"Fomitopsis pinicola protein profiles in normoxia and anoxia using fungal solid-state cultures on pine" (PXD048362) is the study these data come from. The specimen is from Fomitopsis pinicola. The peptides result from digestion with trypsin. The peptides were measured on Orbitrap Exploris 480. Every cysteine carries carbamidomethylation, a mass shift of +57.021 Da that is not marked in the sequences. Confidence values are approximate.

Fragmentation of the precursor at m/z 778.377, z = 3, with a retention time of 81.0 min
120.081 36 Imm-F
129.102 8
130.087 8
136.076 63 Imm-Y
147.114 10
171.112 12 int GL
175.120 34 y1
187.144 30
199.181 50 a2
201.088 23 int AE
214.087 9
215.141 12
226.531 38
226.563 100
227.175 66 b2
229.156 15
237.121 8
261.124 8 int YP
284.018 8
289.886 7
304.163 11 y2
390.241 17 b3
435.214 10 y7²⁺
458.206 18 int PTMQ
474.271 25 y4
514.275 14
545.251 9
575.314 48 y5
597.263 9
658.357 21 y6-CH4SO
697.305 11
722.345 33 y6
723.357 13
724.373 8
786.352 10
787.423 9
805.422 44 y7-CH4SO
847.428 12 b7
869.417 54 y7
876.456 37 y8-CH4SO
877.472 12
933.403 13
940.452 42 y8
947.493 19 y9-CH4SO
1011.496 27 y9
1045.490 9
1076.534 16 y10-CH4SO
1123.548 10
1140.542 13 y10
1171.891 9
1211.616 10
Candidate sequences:
#1 LLYPTMQSSTAEAAFM[+15.9949]TGLER - 99%
Modified residues: oxidation on M16
Bonds covered: 12 of 20
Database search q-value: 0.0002
Measured neutral mass: 2332.109 Da